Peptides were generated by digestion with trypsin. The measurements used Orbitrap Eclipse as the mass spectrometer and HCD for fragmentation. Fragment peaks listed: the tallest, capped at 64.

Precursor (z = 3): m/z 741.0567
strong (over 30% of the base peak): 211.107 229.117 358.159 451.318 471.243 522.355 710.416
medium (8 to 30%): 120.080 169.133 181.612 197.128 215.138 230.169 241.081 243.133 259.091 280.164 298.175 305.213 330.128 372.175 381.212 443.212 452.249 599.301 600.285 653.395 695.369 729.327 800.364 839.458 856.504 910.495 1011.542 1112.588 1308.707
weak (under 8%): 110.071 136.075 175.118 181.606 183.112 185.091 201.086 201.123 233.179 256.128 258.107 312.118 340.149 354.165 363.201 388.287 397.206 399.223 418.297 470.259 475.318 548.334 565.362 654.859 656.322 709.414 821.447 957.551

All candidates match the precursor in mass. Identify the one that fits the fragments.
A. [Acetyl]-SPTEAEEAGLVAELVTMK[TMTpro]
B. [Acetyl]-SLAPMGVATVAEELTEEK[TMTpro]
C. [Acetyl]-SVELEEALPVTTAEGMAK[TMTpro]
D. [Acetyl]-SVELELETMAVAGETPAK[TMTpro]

The answer is C.

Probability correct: 99%
Matched peaks: b3 (358.16) | y1 (451.32) | y2 (522.36) | b2-H2O (211.11) | y4 (710.42) | b4 (471.24) | b2 (229.12) | b5 (600.29) | y5 (839.46) | int. PV-CO (169.13) | y3 (653.40) | int. PVT (298.18) | int. PV (197.13) | y6 (910.50) | y8 (1112.59) | tag ion (305.21) | y7 (1011.54) | int. PVT-H2O (280.16) | int. EEA (330.13) | int. ELE (372.18) | int. EL (243.13) | b6 (729.33) | y10 (1308.71) | int. EE (259.09) | b7 (800.36) | int. EL-CO (215.14) | int. EE-H2O (241.08) | int. PVTTAE (599.30) | int. LEEA (443.21) | int. EA (201.09) | b3-H2O (340.15) | int. ELE-H2O (354.17) | y5-H2O (821.45) | int. EEA-H2O (312.12) | y10++ (654.86) | int. AEG (258.11) | a2 (201.12) | int. PVTT (399.22) | int. PVTTA (470.26)